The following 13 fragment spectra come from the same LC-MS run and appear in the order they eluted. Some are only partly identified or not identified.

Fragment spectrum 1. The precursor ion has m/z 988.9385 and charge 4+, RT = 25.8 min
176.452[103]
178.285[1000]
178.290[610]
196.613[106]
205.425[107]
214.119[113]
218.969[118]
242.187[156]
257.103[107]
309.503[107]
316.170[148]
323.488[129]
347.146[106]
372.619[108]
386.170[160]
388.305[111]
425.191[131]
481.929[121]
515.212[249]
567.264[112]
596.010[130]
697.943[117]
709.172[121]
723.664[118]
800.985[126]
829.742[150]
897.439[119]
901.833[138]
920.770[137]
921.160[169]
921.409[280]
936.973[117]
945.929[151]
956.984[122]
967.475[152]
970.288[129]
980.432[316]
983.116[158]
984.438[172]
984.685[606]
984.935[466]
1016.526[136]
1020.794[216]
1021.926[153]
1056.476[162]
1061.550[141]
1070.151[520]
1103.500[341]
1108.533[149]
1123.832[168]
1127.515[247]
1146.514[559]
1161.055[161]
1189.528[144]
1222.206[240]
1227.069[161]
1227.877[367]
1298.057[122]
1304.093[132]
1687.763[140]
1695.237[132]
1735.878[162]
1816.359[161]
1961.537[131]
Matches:
1. GDVNEETFNEAYMMHTTTSPHYGIVASTETAAAMM[Oxidation]K at M+1 (confidence 45%)
2. GDVNEETFNEAYMMHTTTSPHYGIVASTETAAAM[Oxidation]MK at M+1 (confidence 40%)
The doubt is over which residue is modified.
Annotated peaks for the leading candidate: 984.69 -> parent-NH3++++ M+1, 1146.51 -> y(31)+++, 984.94 -> parent-NH3++++ M+2, 1103.50 -> y(30)+++, 515.21 -> b(5), 1127.52 -> y(11), 1020.79 -> y(28)+++, 984.44 -> parent-NH3++++, 1056.48 -> y(10), 1161.06 -> y(22)++, 386.17 -> b(4), 1189.53 -> y(32)+++, 425.19 -> y(3), 897.44 -> y(17)++, 214.12 -> int. AAA, 567.26 -> y(5)

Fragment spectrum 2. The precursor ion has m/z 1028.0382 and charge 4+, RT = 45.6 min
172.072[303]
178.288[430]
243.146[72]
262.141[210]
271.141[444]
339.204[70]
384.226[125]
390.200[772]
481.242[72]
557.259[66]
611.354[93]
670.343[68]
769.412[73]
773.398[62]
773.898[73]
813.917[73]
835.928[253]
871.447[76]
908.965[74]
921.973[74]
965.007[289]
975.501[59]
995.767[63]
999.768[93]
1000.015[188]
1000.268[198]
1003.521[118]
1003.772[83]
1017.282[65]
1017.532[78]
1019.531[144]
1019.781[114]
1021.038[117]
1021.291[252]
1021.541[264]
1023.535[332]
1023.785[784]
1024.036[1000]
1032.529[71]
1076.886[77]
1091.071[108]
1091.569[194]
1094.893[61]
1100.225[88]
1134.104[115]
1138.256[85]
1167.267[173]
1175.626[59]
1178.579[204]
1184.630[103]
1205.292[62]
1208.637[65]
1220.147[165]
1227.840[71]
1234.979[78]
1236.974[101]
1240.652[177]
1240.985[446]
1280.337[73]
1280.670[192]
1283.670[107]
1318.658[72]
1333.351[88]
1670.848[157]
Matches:
1. GNVINLSLGFSHPVDHQLPAGITAEC[Carbamidomethyl]PT[Dehydrated]QTEIVLKGADK (confidence 10%)
2. GNVINLSLGFSHPVDHQLPAGITAEC[Carbamidomethyl]PTQT[Dehydrated]EIVLKGADK (confidence 10%)
3. GNVINLSLGFSHPVDHQLPAGITAE[Dehydrated]C[Carbamidomethyl]PTQTEIVLKGADK (confidence 5%)
4. GNVINLSLGFSHPVDHQLPAGITAEC[Carbamidomethyl]PTQTE[Dehydrated]IVLKGADK (confidence 5%)
The doubt is over which residue is modified.
Annotated peaks for the leading candidate: 1024.04 -> parent-NH3++++ M+1, 1023.79 -> parent-NH3++++, 390.20 -> y(4), 1240.99 -> b(35)+++ M+1, 271.14 -> b(3), 1023.54 -> parent-H2O++++, 172.07 -> b(2), 965.01 -> b(18)++, 835.93 -> y(15)++, 262.14 -> y(2), 1091.57 -> y(21)++ M+1, 1280.67 -> y(36)+++ M+1, 1240.65 -> b(35)+++, 1220.15 -> b(24)++, 1670.85 -> y(15), 384.23 -> b(4), 1134.10 -> b(22)++, 1091.07 -> y(21)++, 1184.63 -> b(23)++, 611.35 -> b(6), 1100.23 -> y(31)+++, 871.45 -> y(16)++, 921.97 -> y(17)++, 1280.34 -> y(36)+++, 481.24 -> b(5)-NH3, 243.15 -> a(3), 339.20 -> int. QLP, 1175.63 -> b(23)-H2O++

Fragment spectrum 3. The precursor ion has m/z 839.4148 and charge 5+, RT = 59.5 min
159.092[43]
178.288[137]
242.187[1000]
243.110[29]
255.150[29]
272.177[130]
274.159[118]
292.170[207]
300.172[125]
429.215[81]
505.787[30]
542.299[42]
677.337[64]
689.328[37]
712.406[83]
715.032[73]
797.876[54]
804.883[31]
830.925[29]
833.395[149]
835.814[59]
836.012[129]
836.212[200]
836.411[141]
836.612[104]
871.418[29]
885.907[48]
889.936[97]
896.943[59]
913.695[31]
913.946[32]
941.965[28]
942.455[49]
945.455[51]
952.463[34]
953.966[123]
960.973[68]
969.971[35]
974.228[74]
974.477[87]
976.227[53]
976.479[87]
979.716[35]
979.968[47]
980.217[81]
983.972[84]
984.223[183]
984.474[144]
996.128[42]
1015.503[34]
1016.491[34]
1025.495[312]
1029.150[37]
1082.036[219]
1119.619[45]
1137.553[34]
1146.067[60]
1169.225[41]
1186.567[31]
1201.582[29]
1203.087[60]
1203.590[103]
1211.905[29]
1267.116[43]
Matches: no confident match

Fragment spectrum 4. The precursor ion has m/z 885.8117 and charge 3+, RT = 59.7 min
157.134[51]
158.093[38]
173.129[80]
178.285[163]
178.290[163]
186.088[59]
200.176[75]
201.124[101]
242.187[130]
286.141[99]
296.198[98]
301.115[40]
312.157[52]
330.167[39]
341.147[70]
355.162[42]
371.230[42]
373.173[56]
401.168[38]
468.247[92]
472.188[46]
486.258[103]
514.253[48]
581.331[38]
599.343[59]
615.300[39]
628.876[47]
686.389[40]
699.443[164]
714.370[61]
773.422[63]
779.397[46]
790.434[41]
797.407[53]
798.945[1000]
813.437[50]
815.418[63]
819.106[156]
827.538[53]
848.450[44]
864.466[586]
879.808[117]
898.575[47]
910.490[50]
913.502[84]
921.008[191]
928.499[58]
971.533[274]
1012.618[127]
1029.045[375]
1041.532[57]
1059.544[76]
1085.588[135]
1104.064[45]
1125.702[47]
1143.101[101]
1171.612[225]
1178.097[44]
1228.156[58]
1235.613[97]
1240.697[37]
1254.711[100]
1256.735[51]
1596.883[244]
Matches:
1. LSLGDLDTLMPQDMINAKPISAAVK[Methyl] (confidence 50%)
Annotated peaks: 798.95 -> y(15)++, 864.47 -> y(16)++, 1029.05 -> y(19)++, 971.53 -> y(18)++, 1596.88 -> y(15), 1171.61 -> y(22)++, 921.01 -> y(17)++, 699.44 -> y(7), 819.11 -> y(23)+++, 1085.59 -> y(20)++, 242.19 -> y(2)-H2O, 1012.62 -> y(10), 879.81 -> parent-H2O+++, 486.26 -> b(5), 201.12 -> b(2), 1143.10 -> y(21)++, 286.14 -> int. LGD, 296.20 -> b(3)-H2O, 468.25 -> b(5)-H2O, 173.13 -> a(2), 1059.54 -> b(10), 341.15 -> int. PQD, 815.42 -> b(8), 714.37 -> b(7), 599.34 -> b(6), 186.09 -> int. NA, 1228.16 -> y(23)++, 928.50 -> b(9), 1041.53 -> b(10)-H2O, 373.17 -> int. SLGD, 827.54 -> y(8), 797.41 -> b(8)-H2O, 312.16 -> int. LDT-H2O, 1256.74 -> y(12), 910.49 -> b(9)-H2O, 1125.70 -> y(11), 898.58 -> y(9), 628.88 -> y(12)++, 472.19 -> int. MPQD, 371.23 -> b(4), 790.43 -> y(15)-NH3++, 686.39 -> y(13)++, 330.17 -> int. LDT, 581.33 -> b(6)-H2O, 401.17 -> int. GDLD, 158.09 -> int. NA-CO

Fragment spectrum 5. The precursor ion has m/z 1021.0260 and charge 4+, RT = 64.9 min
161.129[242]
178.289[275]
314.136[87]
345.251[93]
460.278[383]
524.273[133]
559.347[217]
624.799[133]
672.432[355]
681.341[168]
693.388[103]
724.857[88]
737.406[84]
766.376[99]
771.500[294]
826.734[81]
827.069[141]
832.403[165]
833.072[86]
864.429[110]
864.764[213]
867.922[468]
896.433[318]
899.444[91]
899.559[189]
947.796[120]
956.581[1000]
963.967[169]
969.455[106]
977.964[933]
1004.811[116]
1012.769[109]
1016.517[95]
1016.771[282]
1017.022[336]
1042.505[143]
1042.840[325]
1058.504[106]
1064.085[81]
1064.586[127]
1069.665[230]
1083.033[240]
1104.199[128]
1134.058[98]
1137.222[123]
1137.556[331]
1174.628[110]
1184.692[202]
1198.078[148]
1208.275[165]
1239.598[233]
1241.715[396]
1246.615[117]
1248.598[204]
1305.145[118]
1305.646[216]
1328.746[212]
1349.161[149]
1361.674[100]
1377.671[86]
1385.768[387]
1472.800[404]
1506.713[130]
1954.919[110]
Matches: no reliable match

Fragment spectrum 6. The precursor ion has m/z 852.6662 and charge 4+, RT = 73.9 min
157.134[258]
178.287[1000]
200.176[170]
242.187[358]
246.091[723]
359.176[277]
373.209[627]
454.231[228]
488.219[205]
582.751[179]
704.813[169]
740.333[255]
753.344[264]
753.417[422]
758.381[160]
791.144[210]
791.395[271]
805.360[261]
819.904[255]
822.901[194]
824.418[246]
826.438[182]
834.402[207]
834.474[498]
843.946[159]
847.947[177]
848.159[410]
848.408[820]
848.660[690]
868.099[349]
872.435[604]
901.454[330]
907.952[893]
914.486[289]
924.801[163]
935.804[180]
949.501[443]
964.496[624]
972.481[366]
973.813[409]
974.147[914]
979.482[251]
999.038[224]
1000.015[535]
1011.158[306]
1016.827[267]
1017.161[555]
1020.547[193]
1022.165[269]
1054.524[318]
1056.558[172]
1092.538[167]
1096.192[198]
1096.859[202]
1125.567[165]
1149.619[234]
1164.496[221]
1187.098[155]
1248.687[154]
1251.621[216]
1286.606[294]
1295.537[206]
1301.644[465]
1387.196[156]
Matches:
1. MNLEM[Oxidation]AVTEEMLAIAVETKPHFC[Carbamidomethyl]C[Carbamidomethyl]LVPEK at M+1 (confidence 99%)
Theoretical neutral mass: 3405.6151 Da
Matched intensity: 57%
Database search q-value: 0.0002
Annotated peaks: 974.15 -> y(25)+++ M+1, 907.95 -> y(15)++, 848.41 -> parent-NH3++++ M+1, 246.09 -> b(2), 848.66 -> parent-NH3++++ M+2, 373.21 -> y(3), 964.50 -> y(16)++, 872.44 -> y(14)++, 1017.16 -> y(26)+++ M+1, 1000.02 -> y(17)++, 1301.64 -> y(22)++, 848.16 -> parent-NH3++++, 973.81 -> y(25)+++, 868.10 -> y(22)+++, 1054.52 -> y(27)+++, 1286.61 -> y(10), 359.18 -> b(3), 791.40 -> y(20)+++, 1016.83 -> y(26)+++, 805.36 -> b(7), 1164.50 -> b(10), 1251.62 -> b(22)++, 791.14 -> y(27)++++, 1295.54 -> b(11), 488.22 -> b(4), 822.90 -> y(13)++, 1056.56 -> y(18)++, 1092.54 -> y(28)+++, 924.80 -> y(24)+++, 758.38 -> y(12)++

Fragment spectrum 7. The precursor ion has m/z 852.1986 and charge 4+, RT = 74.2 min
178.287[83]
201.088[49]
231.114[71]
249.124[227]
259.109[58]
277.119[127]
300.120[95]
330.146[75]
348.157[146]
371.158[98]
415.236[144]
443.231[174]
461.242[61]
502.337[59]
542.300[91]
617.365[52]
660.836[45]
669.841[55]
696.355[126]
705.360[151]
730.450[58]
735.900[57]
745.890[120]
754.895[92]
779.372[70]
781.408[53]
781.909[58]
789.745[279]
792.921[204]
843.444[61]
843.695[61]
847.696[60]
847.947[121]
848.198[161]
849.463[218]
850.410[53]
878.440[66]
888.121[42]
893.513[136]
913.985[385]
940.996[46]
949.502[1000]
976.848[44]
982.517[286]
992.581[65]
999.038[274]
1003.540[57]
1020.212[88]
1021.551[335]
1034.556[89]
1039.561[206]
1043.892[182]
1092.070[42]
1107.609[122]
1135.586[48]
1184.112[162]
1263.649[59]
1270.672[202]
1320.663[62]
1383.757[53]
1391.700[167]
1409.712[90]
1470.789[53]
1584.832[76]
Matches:
1. ELGANVIAIGC[Carbamidomethyl]EPNGVNINAE[Methyl]VGATDVRALQAR (confidence 20%)
2. ELGANVIAIGC[Carbamidomethyl]EPNGVNINAEVGATDVR[Methyl]ALQAR (confidence 10%)
3. ELGANVIAIGC[Carbamidomethyl]EPNGVNINAEVGATD[Methyl]VRALQAR (confidence 5%)
The doubt is over which residue is modified.
Annotated peaks for the leading candidate: 849.46 -> y(16)++, 792.92 -> y(15)++, 542.30 -> y(10)-NH3++, 1584.83 -> y(15), 735.90 -> y(14)++, 1470.79 -> y(14)

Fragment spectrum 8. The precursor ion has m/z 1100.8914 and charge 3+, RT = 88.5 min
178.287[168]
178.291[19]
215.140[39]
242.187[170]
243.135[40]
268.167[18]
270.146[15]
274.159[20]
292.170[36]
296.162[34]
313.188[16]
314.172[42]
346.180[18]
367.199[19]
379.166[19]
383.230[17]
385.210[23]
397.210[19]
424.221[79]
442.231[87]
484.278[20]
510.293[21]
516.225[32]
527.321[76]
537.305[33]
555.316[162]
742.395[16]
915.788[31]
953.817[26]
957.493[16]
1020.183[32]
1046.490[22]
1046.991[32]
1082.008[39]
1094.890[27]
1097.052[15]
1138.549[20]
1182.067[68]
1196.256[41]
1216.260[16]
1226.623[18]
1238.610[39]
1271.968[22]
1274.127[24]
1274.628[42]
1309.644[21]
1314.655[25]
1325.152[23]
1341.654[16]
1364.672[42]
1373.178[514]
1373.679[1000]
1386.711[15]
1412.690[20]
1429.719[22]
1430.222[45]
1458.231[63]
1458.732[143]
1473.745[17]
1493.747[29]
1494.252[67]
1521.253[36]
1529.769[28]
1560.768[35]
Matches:
1. ELAAGLPTAISLASTDQTFADDLQQLLH[Oxidation]C[Carbamidomethyl]GK (confidence 30%)
Annotated peaks: 1373.68 -> y(25)++, 555.32 -> b(6), 1458.73 -> y(27)++, 442.23 -> b(5), 424.22 -> b(5)-H2O, 527.32 -> a(6), 1494.25 -> y(28)++, 1430.22 -> y(26)++, 314.17 -> b(3), 1364.67 -> y(25)-H2O++, 1274.63 -> y(23)++, 243.14 -> b(2), 215.14 -> a(2), 1521.25 -> y(29)-NH3++, 1560.77 -> y(13), 296.16 -> b(3)-H2O, 537.31 -> b(6)-H2O, 1046.99 -> y(18)++, 1020.18 -> y(29)+++, 1529.77 -> y(29)++, 1094.89 -> parent-H2O+++, 385.21 -> b(4), 1325.15 -> y(24)++, 367.20 -> b(4)-H2O, 268.17 -> int. GLP, 383.23 -> int. LPTA, 313.19 -> int. LAAG, 270.15 -> int. PTA

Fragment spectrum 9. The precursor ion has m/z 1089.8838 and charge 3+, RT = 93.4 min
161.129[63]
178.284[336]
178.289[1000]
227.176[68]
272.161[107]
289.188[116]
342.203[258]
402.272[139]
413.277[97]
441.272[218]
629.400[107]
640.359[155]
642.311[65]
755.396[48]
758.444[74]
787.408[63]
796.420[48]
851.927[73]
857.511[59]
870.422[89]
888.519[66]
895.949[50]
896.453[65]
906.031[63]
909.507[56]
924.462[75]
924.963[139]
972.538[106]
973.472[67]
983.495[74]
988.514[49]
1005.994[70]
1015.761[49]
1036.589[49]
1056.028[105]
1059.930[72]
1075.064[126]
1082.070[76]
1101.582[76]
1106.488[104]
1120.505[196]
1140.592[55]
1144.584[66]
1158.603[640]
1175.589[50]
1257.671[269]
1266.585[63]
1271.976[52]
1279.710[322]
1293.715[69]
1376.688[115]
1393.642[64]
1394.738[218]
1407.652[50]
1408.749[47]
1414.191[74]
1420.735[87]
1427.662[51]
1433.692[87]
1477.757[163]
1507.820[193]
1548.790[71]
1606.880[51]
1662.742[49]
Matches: no reliable match

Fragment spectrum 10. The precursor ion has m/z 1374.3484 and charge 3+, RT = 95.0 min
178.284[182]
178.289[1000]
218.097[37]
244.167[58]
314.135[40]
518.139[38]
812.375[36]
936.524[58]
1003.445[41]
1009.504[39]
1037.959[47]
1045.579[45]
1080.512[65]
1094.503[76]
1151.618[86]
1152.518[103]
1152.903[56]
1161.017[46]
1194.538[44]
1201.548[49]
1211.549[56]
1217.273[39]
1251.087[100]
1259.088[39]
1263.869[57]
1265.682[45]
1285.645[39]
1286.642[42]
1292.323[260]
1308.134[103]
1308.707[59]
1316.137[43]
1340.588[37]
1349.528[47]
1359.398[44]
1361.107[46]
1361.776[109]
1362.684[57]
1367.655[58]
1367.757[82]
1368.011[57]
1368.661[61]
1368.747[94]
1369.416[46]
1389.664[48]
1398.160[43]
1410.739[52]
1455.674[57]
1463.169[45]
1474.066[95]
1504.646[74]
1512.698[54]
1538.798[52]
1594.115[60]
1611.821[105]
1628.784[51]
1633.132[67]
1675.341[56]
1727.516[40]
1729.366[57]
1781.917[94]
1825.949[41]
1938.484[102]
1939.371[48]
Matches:
1. NMPESPEIFEQAMSN[Deamidated]LPDAFSPQLLFLDADRNTLIR (confidence 25%)
2. NMPESPEIFEQ[Deamidated]AMSNLPDAFSPQLLFLDADRNTLIR (confidence 15%)
3. NMPESPEIFEQAMSNLPDAFSPQLLFLDADRNTLIR at M+1 (confidence 15%)
Annotated peaks for the leading candidate: 1938.48 -> y(34)++, 1781.92 -> y(31)++, 1151.62 -> y(20)++, 1504.65 -> b(13), 1368.66 -> parent-NH3+++, 936.52 -> y(16)++, 1538.80 -> y(27)++, 1045.58 -> y(18)++, 1265.68 -> y(22)++, 218.10 -> a(2)

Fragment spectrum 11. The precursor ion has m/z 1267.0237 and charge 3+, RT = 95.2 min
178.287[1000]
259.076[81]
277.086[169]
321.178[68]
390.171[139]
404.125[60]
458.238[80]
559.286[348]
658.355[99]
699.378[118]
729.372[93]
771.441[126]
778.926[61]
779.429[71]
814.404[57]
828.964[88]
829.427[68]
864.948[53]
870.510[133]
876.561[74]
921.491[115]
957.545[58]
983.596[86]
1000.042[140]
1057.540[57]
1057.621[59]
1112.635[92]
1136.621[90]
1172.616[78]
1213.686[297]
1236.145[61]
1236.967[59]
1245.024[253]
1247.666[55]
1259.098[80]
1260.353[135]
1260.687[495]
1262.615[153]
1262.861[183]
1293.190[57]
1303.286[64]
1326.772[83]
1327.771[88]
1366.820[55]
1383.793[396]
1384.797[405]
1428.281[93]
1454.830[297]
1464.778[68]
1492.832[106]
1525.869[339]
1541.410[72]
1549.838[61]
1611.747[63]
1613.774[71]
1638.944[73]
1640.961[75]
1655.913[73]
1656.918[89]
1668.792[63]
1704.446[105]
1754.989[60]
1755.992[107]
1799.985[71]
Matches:
1. EM[Oxidation]LPLVDKPLIQYVVN[Deamidated]EC[Carbamidomethyl]IAAGITEIVLVTHSSK at M+2 (confidence 65%)
2. EM[Oxidation]LPLVDKPLIQ[Deamidated]YVVNEC[Carbamidomethyl]IAAGITEIVLVTHSSK at M+2 (confidence 10%)
3. EM[Oxidation]LPLVDKPLIQYVVNEC[Carbamidomethyl]IAAGITEIVLVTHSSK at M+3 (confidence 10%)
The extra dalton could be deamidation or an isotope peak.
Annotated peaks for the leading candidate: 1260.69 -> parent-NH3+++, 1384.80 -> y(13) M+1, 1383.79 -> y(13), 559.29 -> y(5), 1525.87 -> y(15), 1454.83 -> y(14), 1213.69 -> y(11), 1245.02 -> parent-CH4SO+++, 277.09 -> b(2), 1000.04 -> b(17)++, 390.17 -> b(3), 1260.35 -> parent-H2O+++, 870.51 -> y(8), 771.44 -> y(7), 699.38 -> b(6), 1755.99 -> b(15) M+1, 1704.45 -> y(31)++, 658.36 -> y(6), 1428.28 -> y(26)++, 1112.64 -> y(10), 1136.62 -> y(31)+++, 1656.92 -> b(14) M+1, 1327.77 -> y(12) M+1, 983.60 -> y(9), 1326.77 -> y(12), 259.08 -> b(2)-H2O, 458.24 -> y(4), 1655.91 -> b(14), 1638.94 -> y(16), 779.43 -> b(13)++ M+1, 321.18 -> y(3), 778.93 -> b(13)++, 1236.15 -> b(22)++, 1549.84 -> y(28)++, 1754.99 -> b(15), 814.40 -> b(7)

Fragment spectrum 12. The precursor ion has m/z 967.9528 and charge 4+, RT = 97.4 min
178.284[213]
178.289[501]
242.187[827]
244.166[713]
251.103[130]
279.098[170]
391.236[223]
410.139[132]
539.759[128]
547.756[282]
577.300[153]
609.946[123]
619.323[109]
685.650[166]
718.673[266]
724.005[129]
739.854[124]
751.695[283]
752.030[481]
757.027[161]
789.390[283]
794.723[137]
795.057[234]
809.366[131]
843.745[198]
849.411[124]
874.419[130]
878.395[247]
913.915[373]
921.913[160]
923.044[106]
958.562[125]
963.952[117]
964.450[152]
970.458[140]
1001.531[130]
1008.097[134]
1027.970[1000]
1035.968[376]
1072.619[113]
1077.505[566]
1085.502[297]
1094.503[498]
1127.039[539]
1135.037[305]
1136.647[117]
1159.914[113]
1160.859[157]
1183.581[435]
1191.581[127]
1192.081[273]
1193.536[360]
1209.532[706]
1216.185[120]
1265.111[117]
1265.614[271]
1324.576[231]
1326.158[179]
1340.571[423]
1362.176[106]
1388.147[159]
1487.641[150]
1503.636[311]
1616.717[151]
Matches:
1. LNGDHVTHPDFMLYDALDVVLYMDPM[Oxidation]C[Carbamidomethyl]LDAFPK (confidence 85%)
Theoretical neutral mass: 3867.7657 Da
Matched intensity: 58%
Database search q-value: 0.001
Annotated peaks: 1027.97 -> b(18)++, 244.17 -> y(2), 1209.53 -> y(10), 1077.51 -> b(19)++, 1127.04 -> b(20)++, 1094.50 -> y(9), 752.03 -> b(20)+++ M+1, 1183.58 -> b(21)++, 1340.57 -> y(11), 913.92 -> b(16)++, 1503.64 -> y(12), 751.70 -> b(20)+++, 789.39 -> b(21)+++, 547.76 -> y(9)++, 1265.61 -> b(22)++ M+1, 718.67 -> b(19)+++, 878.40 -> b(15)++, 391.24 -> y(3), 843.75 -> b(22)+++, 279.10 -> int. YD, 685.65 -> b(18)+++, 1388.15 -> b(24)++, 577.30 -> y(5), 1616.72 -> y(13), 970.46 -> b(17)++, 410.14 -> int. YMD, 874.42 -> b(8), 251.10 -> int. YD-CO, 1265.11 -> b(22)++

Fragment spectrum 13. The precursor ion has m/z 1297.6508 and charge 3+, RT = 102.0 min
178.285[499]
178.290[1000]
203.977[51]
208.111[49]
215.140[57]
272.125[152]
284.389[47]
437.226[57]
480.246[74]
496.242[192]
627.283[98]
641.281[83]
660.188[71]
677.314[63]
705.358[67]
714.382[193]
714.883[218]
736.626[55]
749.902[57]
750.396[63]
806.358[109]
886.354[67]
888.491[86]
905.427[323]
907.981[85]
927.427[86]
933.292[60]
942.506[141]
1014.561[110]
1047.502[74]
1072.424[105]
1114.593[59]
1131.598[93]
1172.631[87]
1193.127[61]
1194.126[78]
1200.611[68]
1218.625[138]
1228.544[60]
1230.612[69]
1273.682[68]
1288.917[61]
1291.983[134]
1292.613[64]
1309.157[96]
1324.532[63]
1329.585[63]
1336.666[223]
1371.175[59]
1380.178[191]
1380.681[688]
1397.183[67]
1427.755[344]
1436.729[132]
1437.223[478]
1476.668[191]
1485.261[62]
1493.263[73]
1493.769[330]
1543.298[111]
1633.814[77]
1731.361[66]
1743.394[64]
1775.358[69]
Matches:
1. ELVSDDFVLLSGDDASALDFMQLGGHGVISVTANVAAR at M+1 (confidence 60%)
Annotated peaks: 1380.68 -> y(28)++ M+1, 1437.22 -> y(29)++ M+1, 1493.77 -> y(30)++ M+1, 905.43 -> b(8), 1336.67 -> y(27)++, 1380.18 -> y(28)++, 1218.63 -> b(11), 1436.73 -> y(29)++, 806.36 -> b(7), 1131.60 -> b(10), 888.49 -> y(9), 641.28 -> b(6)-H2O, 1493.26 -> y(30)++, 1200.61 -> b(11)-H2O, 1731.36 -> y(34)++, 1193.13 -> y(24)++, 1371.18 -> y(28)-H2O++, 215.14 -> a(2)

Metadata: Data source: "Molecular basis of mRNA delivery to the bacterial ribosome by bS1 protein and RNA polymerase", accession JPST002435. Derived from Escherichia coli. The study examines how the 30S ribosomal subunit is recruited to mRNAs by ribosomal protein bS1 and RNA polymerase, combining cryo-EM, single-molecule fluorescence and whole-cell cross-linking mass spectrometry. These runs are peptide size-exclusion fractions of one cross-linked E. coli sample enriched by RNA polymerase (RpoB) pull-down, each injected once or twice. Recorded for this sample: fraction: peptide SEC fraction 5. The proteins had been digested by trypsin. Instrument: Orbitrap Fusion Lumos; fragmentation: HCD.